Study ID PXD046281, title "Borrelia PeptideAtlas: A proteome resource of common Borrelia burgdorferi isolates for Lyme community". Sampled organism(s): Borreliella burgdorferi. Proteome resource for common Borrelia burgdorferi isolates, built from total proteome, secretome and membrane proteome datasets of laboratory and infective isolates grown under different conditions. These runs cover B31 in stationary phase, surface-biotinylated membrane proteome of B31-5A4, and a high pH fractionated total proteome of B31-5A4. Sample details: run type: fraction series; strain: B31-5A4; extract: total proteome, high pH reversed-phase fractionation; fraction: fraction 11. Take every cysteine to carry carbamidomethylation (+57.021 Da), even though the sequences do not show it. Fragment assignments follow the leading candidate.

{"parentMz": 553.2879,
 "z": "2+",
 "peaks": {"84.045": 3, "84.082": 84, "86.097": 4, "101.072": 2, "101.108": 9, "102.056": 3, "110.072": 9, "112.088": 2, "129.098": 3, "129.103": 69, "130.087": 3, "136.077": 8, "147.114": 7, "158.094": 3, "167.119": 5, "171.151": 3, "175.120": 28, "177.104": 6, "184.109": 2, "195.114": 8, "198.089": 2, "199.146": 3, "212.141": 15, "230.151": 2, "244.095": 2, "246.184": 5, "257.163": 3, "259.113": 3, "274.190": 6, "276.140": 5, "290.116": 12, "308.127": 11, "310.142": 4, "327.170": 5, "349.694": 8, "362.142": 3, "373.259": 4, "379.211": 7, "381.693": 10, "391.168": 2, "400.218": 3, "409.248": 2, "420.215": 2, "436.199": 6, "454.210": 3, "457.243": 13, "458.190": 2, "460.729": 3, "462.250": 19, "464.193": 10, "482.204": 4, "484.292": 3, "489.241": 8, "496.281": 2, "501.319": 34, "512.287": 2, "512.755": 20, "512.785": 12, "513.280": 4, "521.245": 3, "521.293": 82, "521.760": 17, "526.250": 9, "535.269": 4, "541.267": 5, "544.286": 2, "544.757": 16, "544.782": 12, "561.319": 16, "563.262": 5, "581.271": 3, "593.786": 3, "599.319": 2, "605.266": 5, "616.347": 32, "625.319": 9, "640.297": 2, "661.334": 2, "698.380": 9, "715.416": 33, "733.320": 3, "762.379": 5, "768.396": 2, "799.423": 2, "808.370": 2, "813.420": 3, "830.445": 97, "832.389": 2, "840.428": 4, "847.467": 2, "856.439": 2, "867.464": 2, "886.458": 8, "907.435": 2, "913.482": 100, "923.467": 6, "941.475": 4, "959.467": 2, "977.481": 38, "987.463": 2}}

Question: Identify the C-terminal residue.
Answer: Arginine, R.

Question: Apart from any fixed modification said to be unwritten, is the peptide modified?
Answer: Yes. To report: oxidation on M2.

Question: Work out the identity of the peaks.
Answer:
y(8)-CH4SO 913.482
y(7) 830.445
Imm-K-NH3 84.082
p-CH4SO++ 521.293
y(8) 977.481
y(4) 501.319
y(6) 715.416
y(5) 616.347
y(1) 175.120
b(2)-CH4SO 212.141
y(8)-CH4SO++ 457.243
p-NH3++ 544.782
a(1) 101.108
y(8)++ 489.241
y(2) 274.190
b(2) 276.140
b(5)-CH4SO 541.267
b(3)-CH4SO 327.170
b(5) 605.266
y(3) 373.259
y(7)-NH3 813.420
y(1)-NH3 158.094
Imm-Q-NH3 84.045
int M[Oxidation]DV 362.142
y(4)-NH3 484.292
y(2)-NH3 257.163
b(2)-NH3 259.113
b(6) 733.320
y(8)-H2O 959.467
b(3) 391.168
int DVDQ 458.190
b(7) 832.389
p-H2O++ 544.286
Imm-Q 101.072
b(7)-CH4SO 768.396
Imm-R-NH3 112.088
y(5)-NH3 599.319
b(8)-CH4SO 867.464

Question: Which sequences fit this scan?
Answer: KM[Oxidation]DVDQVVR
Estimated confidence: firm
Could also be: -

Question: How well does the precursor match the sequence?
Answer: Expected m/z 553.2871; deviation +1.4 ppm.

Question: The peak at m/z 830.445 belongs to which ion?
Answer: m/z 830.445 = y(7); the last 7 residues (DVDQVVR), charge 1+.

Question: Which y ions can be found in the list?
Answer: y1, y2, y3, y4, y5, y6, y7 and y8.

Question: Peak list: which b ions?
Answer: b2, b3, b5, b6 and b7.